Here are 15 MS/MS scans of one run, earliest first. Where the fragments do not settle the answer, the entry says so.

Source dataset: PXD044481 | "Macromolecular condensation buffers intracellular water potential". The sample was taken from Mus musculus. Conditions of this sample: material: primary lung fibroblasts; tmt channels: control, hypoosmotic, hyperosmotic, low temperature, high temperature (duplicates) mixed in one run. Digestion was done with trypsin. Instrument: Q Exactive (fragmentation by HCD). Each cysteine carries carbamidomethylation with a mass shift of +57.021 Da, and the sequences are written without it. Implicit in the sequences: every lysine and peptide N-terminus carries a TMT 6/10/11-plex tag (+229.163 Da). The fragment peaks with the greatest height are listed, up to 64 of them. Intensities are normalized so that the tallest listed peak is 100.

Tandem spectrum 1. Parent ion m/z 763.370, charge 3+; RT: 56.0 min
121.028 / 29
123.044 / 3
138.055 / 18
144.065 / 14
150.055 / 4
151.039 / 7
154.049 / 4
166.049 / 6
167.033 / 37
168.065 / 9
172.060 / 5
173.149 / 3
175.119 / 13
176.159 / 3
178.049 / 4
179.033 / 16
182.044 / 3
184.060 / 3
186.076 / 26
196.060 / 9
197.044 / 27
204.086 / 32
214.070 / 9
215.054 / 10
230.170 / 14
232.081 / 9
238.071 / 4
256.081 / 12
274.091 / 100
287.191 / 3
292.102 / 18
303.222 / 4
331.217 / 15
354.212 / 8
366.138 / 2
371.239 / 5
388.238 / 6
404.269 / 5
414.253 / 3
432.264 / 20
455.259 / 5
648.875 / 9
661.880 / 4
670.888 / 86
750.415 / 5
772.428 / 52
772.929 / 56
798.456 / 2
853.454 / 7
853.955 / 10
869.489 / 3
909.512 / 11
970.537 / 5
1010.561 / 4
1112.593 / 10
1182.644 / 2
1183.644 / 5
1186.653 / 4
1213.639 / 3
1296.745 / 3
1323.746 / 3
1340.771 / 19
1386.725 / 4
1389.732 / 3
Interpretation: TTPPTAATPVR and O-linked sugar of composition HexNAc1Hex1NeuAc2 (+947.323 Da), position not fixed by the fragments
Confidence in the match: strong, 90%
Alternative assignments: n/a
Annotated peaks:
* 175.119 = y1
* 371.239 = y3
* 909.512 = y9
* 455.259 = y9++
* 1010.561 = y10
* 331.217 = b1
* 432.264 = b2
* 798.456 = b6
* 869.489 = b7
* 970.537 = b8
* 354.212 = y3-NH3
* 414.253 = b2-H2O
* 303.222 = a1
* 404.269 = a2
* 138.055 = oxonium HexNAc fragment
* 144.065 = oxonium HexNAc fragment
* 168.065 = oxonium HexNAc-2H2O
* 186.076 = oxonium HexNAc-H2O
* 204.086 = oxonium HexNAc
* 274.091 = oxonium NeuAc-H2O
* 292.102 = oxonium NeuAc
* 366.138 = oxonium HexHexNAc
* 670.888 = Y0++
* 772.428 = Y1++
* 1340.771 = Y0
* 230.170 = cleaved tag
* 772.929 = Y1++ isotope

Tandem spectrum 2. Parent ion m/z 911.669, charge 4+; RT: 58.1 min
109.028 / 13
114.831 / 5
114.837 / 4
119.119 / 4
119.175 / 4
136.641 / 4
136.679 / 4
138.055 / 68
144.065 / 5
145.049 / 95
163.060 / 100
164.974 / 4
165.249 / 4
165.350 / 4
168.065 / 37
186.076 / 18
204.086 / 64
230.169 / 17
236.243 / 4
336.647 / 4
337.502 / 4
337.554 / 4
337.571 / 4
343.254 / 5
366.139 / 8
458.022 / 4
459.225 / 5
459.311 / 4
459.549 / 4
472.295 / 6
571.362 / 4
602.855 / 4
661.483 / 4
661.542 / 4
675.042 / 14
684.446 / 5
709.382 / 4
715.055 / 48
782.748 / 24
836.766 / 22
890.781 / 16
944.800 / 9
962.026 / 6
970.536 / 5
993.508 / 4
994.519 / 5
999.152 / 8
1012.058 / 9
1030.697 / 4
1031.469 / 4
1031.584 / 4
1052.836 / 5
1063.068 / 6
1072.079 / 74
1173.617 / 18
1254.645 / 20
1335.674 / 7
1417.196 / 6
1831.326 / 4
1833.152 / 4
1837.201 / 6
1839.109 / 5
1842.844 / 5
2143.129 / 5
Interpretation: IEVLHRPEN[Glycan:HexNAc2Hex8]CSK at M+1
Confidence in the match: strong, 90%
Alternative assignments: n/a
Calculated monoisotopic mass: 3641.6528 Da | Matched intensity: 55% | From protein: Peptidyl-prolyl cis-trans isomerase FKBP7 (Fkbp7, O54998) | Residues: 33-44
Annotated peaks:
* 343.254 = b1
* 472.295 = b2
* 571.362 = b3
* 684.446 = b4
* 138.055 = oxonium HexNAc fragment
* 144.065 = oxonium HexNAc fragment
* 168.065 = oxonium HexNAc-2H2O
* 186.076 = oxonium HexNAc-H2O
* 204.086 = oxonium HexNAc
* 366.139 = oxonium HexHexNAc
* 715.055 = Y1+++
* 782.748 = Y2+++
* 836.766 = Y3+++
* 890.781 = Y4+++
* 944.800 = Y5+++
* 970.536 = Y0++
* 1072.079 = Y1++
* 1173.617 = Y2++
* 1254.645 = Y3++
* 1335.674 = Y4++
* 2143.129 = Y1
* 230.169 = cleaved tag

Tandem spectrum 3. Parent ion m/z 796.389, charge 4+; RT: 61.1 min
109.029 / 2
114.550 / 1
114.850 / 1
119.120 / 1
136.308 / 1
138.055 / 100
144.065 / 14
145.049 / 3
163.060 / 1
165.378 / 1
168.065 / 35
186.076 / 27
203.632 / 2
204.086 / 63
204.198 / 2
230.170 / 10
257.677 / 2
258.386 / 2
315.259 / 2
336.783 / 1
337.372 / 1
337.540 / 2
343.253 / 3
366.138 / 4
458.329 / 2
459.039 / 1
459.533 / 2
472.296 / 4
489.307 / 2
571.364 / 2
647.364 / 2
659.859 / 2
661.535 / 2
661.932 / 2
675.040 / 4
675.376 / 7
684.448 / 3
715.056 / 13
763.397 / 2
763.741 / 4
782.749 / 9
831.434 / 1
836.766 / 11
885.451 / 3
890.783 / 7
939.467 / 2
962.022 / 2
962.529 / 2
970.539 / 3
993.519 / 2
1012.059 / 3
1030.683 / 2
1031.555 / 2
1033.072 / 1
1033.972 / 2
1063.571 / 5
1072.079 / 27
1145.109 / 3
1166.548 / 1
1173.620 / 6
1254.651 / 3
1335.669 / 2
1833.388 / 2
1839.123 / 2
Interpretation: IEVLHRPEN[Glycan:HexNAc3Hex3Fuc1]CSK at M+1
Confidence in the match: strong, 90%
Alternative assignments: n/a
Calculated monoisotopic mass: 3180.5260 Da | Matched intensity: 82% | From protein: Peptidyl-prolyl cis-trans isomerase FKBP7 (Fkbp7, O54998) | Residues: 33-44
Annotated peaks:
* 343.253 = b1
* 472.296 = b2
* 571.364 = b3
* 684.448 = b4
* 489.307 = b6++
* 315.259 = a1
* 138.055 = oxonium HexNAc fragment
* 144.065 = oxonium HexNAc fragment
* 168.065 = oxonium HexNAc-2H2O
* 186.076 = oxonium HexNAc-H2O
* 204.086 = oxonium HexNAc
* 366.138 = oxonium HexHexNAc
* 647.364 = Y0+++
* 715.056 = Y1+++
* 763.741 = Y1+Fuc+++
* 782.749 = Y2+++
* 831.434 = Y2+Fuc+++
* 836.766 = Y3+++
* 890.783 = Y4+++
* 970.539 = Y0++
* 1072.079 = Y1++
* 1145.109 = Y1+Fuc++
* 1173.620 = Y2++
* 1254.651 = Y3++
* 1335.669 = Y4++
* 230.170 = cleaved tag

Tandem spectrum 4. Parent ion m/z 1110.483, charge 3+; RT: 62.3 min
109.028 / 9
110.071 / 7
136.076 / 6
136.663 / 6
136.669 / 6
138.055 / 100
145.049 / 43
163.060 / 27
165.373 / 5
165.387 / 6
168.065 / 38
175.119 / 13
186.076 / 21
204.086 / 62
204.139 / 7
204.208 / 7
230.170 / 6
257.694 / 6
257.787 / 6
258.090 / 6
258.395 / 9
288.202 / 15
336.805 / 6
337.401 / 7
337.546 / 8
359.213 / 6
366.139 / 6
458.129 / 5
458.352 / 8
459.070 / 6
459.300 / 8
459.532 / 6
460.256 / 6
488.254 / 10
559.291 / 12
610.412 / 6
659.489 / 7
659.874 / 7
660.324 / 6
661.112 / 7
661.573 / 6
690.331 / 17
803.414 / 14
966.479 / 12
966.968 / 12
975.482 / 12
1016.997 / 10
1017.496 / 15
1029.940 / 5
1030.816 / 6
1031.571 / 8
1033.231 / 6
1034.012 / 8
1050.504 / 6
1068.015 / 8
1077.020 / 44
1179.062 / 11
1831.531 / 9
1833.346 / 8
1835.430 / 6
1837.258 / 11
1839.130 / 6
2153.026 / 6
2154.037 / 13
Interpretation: EEAMLYHN[Glycan:HexNAc2Hex6]QTSELR at M+1
Confidence in the match: strong, 90%
Alternative assignments: n/a
Calculated monoisotopic mass: 3327.4273 Da | Matched intensity: 53% | From protein: Endoplasmic reticulum protein SC65 (P3h4, Q8K2B0) | Residues: 360-373
Annotated peaks:
* 175.119 = y1
* 288.202 = y2
* 359.213 = b1
* 488.254 = b2
* 559.291 = b3
* 690.331 = b4
* 803.414 = b5
* 966.479 = b6
* 460.256 = a2
* 138.055 = oxonium HexNAc fragment
* 168.065 = oxonium HexNAc-2H2O
* 186.076 = oxonium HexNAc-H2O
* 204.086 = oxonium HexNAc
* 366.139 = oxonium HexHexNAc
* 975.482 = Y0++
* 1077.020 = Y1++
* 2153.026 = Y1
* 110.071 = imm(H)
* 136.076 = imm(Y)
* 230.170 = cleaved tag
* 2154.037 = Y1 isotope

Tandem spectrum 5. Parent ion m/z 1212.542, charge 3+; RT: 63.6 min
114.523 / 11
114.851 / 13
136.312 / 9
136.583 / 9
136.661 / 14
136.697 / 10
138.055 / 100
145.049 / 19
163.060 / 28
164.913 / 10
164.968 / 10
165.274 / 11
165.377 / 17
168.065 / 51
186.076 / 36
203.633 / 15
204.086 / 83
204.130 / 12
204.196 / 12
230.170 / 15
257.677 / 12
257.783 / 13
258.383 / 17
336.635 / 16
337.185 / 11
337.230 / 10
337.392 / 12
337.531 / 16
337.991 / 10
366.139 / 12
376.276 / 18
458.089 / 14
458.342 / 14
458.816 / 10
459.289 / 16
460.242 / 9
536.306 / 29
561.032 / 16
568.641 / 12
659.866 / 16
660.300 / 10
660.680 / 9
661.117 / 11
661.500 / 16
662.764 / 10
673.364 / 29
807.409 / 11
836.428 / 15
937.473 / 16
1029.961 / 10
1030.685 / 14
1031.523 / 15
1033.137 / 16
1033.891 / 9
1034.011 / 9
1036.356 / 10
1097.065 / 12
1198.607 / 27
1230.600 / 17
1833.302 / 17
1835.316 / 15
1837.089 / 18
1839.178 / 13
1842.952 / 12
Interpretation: no reliable match

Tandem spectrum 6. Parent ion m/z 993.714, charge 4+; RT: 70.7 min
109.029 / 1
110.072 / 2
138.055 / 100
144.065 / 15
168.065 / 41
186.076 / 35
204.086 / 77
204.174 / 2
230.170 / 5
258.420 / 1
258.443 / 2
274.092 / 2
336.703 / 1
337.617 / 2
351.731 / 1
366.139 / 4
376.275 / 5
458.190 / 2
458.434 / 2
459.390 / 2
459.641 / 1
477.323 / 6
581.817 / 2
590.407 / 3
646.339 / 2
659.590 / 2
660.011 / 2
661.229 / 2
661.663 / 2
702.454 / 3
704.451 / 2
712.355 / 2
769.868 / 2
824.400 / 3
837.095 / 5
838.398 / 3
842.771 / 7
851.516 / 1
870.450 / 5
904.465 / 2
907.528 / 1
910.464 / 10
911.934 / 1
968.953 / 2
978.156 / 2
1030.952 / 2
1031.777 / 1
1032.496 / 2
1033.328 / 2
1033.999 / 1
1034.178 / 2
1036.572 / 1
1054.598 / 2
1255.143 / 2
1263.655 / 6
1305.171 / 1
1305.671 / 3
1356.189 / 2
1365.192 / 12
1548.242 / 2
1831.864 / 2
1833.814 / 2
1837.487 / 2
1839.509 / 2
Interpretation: KDTCAQECSHFNLTK, glycosylated (about 1445 Da of glycan, composition uncertain), taking the precursor as the M+1 isotope peak
Confidence in the match: strong, 90%
Alternative assignments: n/a
Annotated peaks:
* 376.275 = y1
* 477.323 = y2
* 590.407 = y3
* 704.451 = y4
* 851.516 = y5
* 702.454 = b2
* 351.731 = b2++
* 581.817 = b6++
* 646.339 = b7++
* 769.868 = b9++
* 838.398 = b10++
* 911.934 = b11++
* 968.953 = b12++
* 138.055 = oxonium HexNAc fragment
* 144.065 = oxonium HexNAc fragment
* 168.065 = oxonium HexNAc-2H2O
* 186.076 = oxonium HexNAc-H2O
* 204.086 = oxonium HexNAc
* 366.139 = oxonium HexHexNAc
* 842.771 = Y0+++
* 910.464 = Y1+++
* 978.156 = Y2+++
* 1263.655 = Y0++
* 1365.192 = Y1++
* 110.072 = imm(H)
* 230.170 = cleaved tag

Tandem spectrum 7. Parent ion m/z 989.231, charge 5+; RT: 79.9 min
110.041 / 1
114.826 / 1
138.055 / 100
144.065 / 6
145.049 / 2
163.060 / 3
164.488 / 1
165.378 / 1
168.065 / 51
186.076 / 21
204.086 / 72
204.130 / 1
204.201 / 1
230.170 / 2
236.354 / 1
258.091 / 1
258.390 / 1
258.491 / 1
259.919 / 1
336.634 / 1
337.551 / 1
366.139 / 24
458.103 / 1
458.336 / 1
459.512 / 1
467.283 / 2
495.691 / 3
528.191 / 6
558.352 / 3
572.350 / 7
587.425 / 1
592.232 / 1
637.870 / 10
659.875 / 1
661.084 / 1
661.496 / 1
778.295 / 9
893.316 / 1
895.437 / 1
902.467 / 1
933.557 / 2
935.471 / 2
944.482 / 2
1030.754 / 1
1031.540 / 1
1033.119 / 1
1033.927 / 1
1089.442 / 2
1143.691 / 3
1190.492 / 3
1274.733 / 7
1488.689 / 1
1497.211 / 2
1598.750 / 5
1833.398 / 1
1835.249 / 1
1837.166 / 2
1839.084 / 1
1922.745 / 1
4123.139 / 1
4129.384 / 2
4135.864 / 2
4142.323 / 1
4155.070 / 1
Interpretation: KVSCPIMPCSN[Glycan:HexNAc4Hex7]ATVPDGECCPR at M+2
Confidence in the match: strong, 90%
Alternative assignments: n/a
Calculated monoisotopic mass: 4939.0976 Da | Matched intensity: 87% | From protein: Thrombospondin-1 (Thbs1, P35441) | Residues: 350-371
Annotated peaks:
* 592.232 = y4
* 778.295 = y6
* 893.316 = y7
* 495.691 = y8++
* 1089.442 = y9
* 1190.492 = y10
* 587.425 = b1
* 933.557 = b4
* 467.283 = b4++
* 1143.691 = b6
* 572.350 = b6++
* 1274.733 = b7
* 637.870 = b7++
* 902.467 = b12++
* 944.482 = b13-NH3++
* 138.055 = oxonium HexNAc fragment
* 144.065 = oxonium HexNAc fragment
* 168.065 = oxonium HexNAc-2H2O
* 186.076 = oxonium HexNAc-H2O
* 204.086 = oxonium HexNAc
* 366.139 = oxonium HexHexNAc
* 528.191 = oxonium Hex2HexNAc
* 1497.211 = Y0++
* 1598.750 = Y1++
* 258.091 = int. CP
* 230.170 = cleaved tag

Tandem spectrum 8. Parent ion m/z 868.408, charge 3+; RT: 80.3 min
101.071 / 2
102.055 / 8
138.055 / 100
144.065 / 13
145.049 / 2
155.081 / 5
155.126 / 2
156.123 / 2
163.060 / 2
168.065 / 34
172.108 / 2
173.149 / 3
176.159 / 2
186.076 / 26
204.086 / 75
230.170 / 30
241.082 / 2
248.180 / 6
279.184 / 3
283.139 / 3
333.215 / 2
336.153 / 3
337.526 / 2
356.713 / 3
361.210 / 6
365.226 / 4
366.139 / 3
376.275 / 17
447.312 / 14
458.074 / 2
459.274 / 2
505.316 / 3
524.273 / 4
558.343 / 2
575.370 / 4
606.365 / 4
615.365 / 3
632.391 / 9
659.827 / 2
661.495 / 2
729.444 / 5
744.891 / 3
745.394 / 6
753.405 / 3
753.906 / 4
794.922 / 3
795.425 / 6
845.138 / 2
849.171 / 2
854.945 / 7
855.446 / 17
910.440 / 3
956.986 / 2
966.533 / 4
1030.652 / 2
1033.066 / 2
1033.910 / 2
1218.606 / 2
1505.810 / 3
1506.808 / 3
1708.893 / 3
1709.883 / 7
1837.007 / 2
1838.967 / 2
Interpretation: MYYN[Glycan:HexNAc3Hex3]VTEK at M+2
Confidence in the match: strong, 90%
Alternative assignments: n/a
Calculated monoisotopic mass: 2600.1967 Da | Matched intensity: 73% | From protein: Prolyl 3-hydroxylase 1 (P3h1, Q3V1T4) | Residues: 540-547
Annotated peaks:
* 376.275 = y1
* 505.316 = y2
* 606.365 = y3
* 361.210 = b1
* 524.273 = b2
* 333.215 = a1
* 138.055 = oxonium HexNAc fragment
* 144.065 = oxonium HexNAc fragment
* 168.065 = oxonium HexNAc-2H2O
* 186.076 = oxonium HexNAc-H2O
* 204.086 = oxonium HexNAc
* 366.139 = oxonium HexHexNAc
* 753.405 = Y0++
* 854.945 = Y1++
* 1505.810 = Y0
* 1708.893 = Y1
* 102.055 = imm(E)
* 230.170 = cleaved tag
* 753.906 = Y0++ isotope
* 855.446 = Y1++ isotope
* 1506.808 = Y0 isotope
* 1709.883 = Y1 isotope

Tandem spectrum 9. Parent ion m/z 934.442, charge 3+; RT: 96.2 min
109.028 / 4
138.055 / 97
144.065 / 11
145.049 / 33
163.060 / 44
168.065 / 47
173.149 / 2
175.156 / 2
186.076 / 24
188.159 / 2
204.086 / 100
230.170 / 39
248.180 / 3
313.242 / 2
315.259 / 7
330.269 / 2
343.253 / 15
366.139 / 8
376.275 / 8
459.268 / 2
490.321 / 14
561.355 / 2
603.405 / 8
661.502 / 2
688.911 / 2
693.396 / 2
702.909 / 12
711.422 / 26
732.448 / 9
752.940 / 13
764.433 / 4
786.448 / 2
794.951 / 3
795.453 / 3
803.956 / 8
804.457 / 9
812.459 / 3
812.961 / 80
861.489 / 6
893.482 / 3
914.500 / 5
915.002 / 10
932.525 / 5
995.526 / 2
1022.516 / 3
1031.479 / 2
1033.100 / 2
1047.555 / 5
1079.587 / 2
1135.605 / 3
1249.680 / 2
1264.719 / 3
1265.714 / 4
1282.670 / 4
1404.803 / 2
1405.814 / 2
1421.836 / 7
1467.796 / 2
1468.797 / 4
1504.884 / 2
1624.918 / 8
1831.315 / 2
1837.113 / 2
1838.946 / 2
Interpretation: LFIEEAN[Glycan:HexNAc2Hex6]K at M+1
Confidence in the match: strong, 90%
Alternative assignments: n/a
Calculated monoisotopic mass: 2799.3089 Da | Matched intensity: 70% | From protein: Laminin subunit alpha-4 (Lama4, P97927) | Residues: 729-736
Annotated peaks:
* 376.275 = y1
* 561.355 = y3
* 1079.587 = y7
* 343.253 = b1
* 490.321 = b2
* 603.405 = b3
* 732.448 = b4
* 861.489 = b5
* 932.525 = b6
* 315.259 = a1
* 138.055 = oxonium HexNAc fragment
* 144.065 = oxonium HexNAc fragment
* 168.065 = oxonium HexNAc-2H2O
* 186.076 = oxonium HexNAc-H2O
* 204.086 = oxonium HexNAc
* 366.139 = oxonium HexHexNAc
* 711.422 = Y0++
* 812.961 = Y1++
* 995.526 = Y3++
* 1421.836 = Y0
* 1624.918 = Y1
* 230.170 = cleaved tag

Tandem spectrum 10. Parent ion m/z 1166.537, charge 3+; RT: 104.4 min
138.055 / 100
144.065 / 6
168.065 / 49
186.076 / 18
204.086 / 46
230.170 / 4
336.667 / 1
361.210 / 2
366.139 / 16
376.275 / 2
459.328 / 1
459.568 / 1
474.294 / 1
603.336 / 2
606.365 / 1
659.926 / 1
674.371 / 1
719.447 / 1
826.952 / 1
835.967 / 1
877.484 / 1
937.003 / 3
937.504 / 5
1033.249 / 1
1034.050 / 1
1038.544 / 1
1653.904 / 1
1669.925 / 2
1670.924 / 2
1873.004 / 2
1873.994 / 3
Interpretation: MLEAYN[Glycan:HexNAc5Hex5]LTEK at M+2
Confidence in the match: strong, 90%
Alternative assignments: n/a
Calculated monoisotopic mass: 3494.5772 Da | Matched intensity: 96% | From protein: Collagen alpha-1(XII) chain (Col12a1, Q60847) | Residues: 2525-2534
Annotated peaks:
* 376.275 = y1
* 606.365 = y3
* 719.447 = y4
* 361.210 = b1
* 474.294 = b2
* 603.336 = b3
* 674.371 = b4
* 138.055 = oxonium HexNAc fragment
* 144.065 = oxonium HexNAc fragment
* 168.065 = oxonium HexNAc-2H2O
* 186.076 = oxonium HexNAc-H2O
* 204.086 = oxonium HexNAc
* 366.139 = oxonium HexHexNAc
* 937.003 = Y1++
* 1038.544 = Y2++
* 1669.925 = Y0
* 1873.004 = Y1
* 230.170 = cleaved tag
* 937.504 = Y1++ isotope
* 1670.924 = Y0 isotope
* 1873.994 = Y1 isotope

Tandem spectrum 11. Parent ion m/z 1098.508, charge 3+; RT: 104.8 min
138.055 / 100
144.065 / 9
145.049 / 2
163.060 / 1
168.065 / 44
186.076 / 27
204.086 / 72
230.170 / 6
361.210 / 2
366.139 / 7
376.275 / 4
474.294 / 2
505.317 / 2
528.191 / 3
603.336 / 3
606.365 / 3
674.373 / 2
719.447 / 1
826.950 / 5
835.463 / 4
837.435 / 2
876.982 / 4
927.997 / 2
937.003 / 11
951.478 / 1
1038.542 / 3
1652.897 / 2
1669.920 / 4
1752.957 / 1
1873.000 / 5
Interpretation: MLEAYN[Glycan:HexNAc4Hex5]LTEK at M+1
Confidence in the match: strong, 90%
Alternative assignments: n/a
Calculated monoisotopic mass: 3291.4979 Da | Matched intensity: 95% | From protein: Collagen alpha-1(XII) chain (Col12a1, Q60847) | Residues: 2525-2534
Annotated peaks:
* 376.275 = y1
* 505.317 = y2
* 606.365 = y3
* 719.447 = y4
* 361.210 = b1
* 474.294 = b2
* 603.336 = b3
* 674.373 = b4
* 837.435 = b5
* 951.478 = b6
* 138.055 = oxonium HexNAc fragment
* 144.065 = oxonium HexNAc fragment
* 168.065 = oxonium HexNAc-2H2O
* 186.076 = oxonium HexNAc-H2O
* 204.086 = oxonium HexNAc
* 366.139 = oxonium HexHexNAc
* 528.191 = oxonium Hex2HexNAc
* 835.463 = Y0++
* 937.003 = Y1++
* 1038.542 = Y2++
* 1669.920 = Y0
* 1873.000 = Y1
* 230.170 = cleaved tag

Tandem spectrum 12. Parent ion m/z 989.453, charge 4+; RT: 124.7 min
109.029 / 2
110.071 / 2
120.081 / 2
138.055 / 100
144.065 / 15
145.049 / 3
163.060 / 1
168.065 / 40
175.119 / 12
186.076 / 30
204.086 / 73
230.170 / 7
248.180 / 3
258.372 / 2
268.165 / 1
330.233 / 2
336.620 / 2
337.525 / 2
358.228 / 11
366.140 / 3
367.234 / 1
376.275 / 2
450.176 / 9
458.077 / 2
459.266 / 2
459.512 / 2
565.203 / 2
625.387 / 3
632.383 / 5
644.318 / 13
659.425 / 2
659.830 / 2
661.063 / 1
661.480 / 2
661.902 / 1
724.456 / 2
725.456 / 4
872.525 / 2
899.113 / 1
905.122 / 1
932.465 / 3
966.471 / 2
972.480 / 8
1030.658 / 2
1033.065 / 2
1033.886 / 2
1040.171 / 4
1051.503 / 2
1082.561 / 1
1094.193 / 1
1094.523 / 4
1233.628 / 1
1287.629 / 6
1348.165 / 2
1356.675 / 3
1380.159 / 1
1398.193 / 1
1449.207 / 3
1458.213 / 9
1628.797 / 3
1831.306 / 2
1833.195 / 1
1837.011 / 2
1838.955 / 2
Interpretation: TNSSFIQGFVDHVKEDCDR plus an N-glycan near 1241 Da; its composition is open, taking the precursor as the M+1 isotope peak
Confidence in the match: strong, 90%
Alternative assignments: n/a
Annotated peaks:
* 175.119 = y1
* 450.176 = y3
* 565.203 = y4
* 1051.503 = y6
* 1287.629 = y8
* 644.318 = y8++
* 138.055 = oxonium HexNAc fragment
* 144.065 = oxonium HexNAc fragment
* 168.065 = oxonium HexNAc-2H2O
* 186.076 = oxonium HexNAc-H2O
* 204.086 = oxonium HexNAc
* 366.140 = oxonium HexHexNAc
* 972.480 = Y1+++
* 1040.171 = Y2+++
* 1094.193 = Y3+++
* 1356.675 = Y0++
* 1458.213 = Y1++
* 110.071 = imm(H)
* 120.081 = imm(F)
* 230.170 = cleaved tag
* 1094.523 = Y3+++ isotope

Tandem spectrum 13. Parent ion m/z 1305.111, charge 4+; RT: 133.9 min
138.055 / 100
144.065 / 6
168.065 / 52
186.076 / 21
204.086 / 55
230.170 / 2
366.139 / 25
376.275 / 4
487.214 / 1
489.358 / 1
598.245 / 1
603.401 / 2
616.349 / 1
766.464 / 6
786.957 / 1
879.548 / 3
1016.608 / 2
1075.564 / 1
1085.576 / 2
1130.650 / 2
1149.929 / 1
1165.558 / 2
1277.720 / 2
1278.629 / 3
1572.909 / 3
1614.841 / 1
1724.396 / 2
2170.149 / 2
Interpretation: no peptide assigned

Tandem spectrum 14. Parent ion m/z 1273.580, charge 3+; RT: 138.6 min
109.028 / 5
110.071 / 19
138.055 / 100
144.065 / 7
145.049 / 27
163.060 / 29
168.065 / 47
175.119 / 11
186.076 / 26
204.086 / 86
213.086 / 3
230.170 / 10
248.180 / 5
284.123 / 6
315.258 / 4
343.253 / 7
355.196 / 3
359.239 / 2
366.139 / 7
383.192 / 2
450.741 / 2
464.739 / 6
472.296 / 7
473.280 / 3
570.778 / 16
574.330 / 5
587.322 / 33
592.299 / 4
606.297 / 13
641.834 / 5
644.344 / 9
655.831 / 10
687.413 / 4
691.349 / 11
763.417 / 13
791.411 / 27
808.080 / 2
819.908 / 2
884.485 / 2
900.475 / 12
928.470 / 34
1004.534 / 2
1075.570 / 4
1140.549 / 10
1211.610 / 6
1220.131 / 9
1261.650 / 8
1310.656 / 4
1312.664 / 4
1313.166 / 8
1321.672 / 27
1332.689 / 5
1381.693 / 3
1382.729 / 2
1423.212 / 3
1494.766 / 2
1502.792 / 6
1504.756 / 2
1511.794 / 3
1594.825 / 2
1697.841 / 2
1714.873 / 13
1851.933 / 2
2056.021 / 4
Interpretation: LEDGFHPDAVAWAN[Glycan:HexNAc2Hex6]LTNAIR at M+1
Confidence in the match: strong, 90%
Alternative assignments: n/a
Calculated monoisotopic mass: 3816.7302 Da | Matched intensity: 80% | From protein: Putative phospholipase B-like 2 (Plbd2, Q3TCN2) | Residues: 80-99
Annotated peaks:
* 175.119 = y1
* 359.239 = y3
* 473.280 = y4
* 574.330 = y5
* 687.413 = y6
* 1511.794 = y14
* 343.253 = b1
* 472.296 = b2
* 587.322 = b3
* 644.344 = b4
* 791.411 = b5
* 928.470 = b6
* 464.739 = b6++
* 1140.549 = b8
* 570.778 = b8++
* 606.297 = b9++
* 1310.656 = b10
* 655.831 = b10++
* 1381.693 = b11
* 691.349 = b11++
* 819.908 = b13++
* 1494.766 = y14-NH3
* 315.258 = a1
* 763.417 = a5
* 900.475 = a6
* 138.055 = oxonium HexNAc fragment
* 144.065 = oxonium HexNAc fragment
* 168.065 = oxonium HexNAc-2H2O
* 186.076 = oxonium HexNAc-H2O
* 204.086 = oxonium HexNAc
* 366.139 = oxonium HexHexNAc
* 1220.131 = Y0++
* 1321.672 = Y1++
* 1423.212 = Y2++
* 213.086 = int. PD
* 284.123 = int. PDA
* 383.192 = int. PDAV
* 110.071 = imm(H)
* 230.170 = cleaved tag

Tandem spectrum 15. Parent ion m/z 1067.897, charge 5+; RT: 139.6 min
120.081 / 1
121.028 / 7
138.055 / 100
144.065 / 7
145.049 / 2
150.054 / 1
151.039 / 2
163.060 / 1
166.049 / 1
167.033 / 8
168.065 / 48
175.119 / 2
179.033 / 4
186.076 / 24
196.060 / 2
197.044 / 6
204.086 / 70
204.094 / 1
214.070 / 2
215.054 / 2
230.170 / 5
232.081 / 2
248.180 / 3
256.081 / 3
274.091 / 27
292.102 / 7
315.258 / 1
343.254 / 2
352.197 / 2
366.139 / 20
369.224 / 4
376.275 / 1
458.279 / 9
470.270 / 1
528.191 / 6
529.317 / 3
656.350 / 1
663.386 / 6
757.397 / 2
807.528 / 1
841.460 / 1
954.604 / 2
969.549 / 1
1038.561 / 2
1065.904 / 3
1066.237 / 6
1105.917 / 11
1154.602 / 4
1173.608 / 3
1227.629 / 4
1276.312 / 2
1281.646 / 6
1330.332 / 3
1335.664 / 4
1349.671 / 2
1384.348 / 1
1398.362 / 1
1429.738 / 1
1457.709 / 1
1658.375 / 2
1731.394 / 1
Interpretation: LDAPTNLQFVN[Glycan:HexNAc4Hex6Fuc1NeuAc1]ETDRTVLVTWTPPR at M+1
Confidence in the match: strong, 90%
Alternative assignments: n/a
Calculated monoisotopic mass: 5333.4434 Da | Matched intensity: 84% | From protein: Fibronectin (Fn1, P11276) | Residues: 996-1020
Annotated peaks:
* 175.119 = y1
* 369.224 = y3
* 470.270 = y4
* 656.350 = y5
* 757.397 = y6
* 969.549 = y8
* 663.386 = y11++
* 343.254 = b1
* 458.279 = b2
* 529.317 = b3
* 841.460 = b6
* 352.197 = y3-NH3
* 315.258 = a1
* 138.055 = oxonium HexNAc fragment
* 144.065 = oxonium HexNAc fragment
* 168.065 = oxonium HexNAc-2H2O
* 186.076 = oxonium HexNAc-H2O
* 204.086 = oxonium HexNAc
* 274.091 = oxonium NeuAc-H2O
* 292.102 = oxonium NeuAc
* 366.139 = oxonium HexHexNAc
* 528.191 = oxonium Hex2HexNAc
* 1105.917 = Y1+++
* 1154.602 = Y1+Fuc+++
* 1173.608 = Y2+++
* 1227.629 = Y3+++
* 1281.646 = Y4+++
* 1335.664 = Y5+++
* 1658.375 = Y1++
* 1731.394 = Y1+Fuc++
* 120.081 = imm(F)
* 230.170 = cleaved tag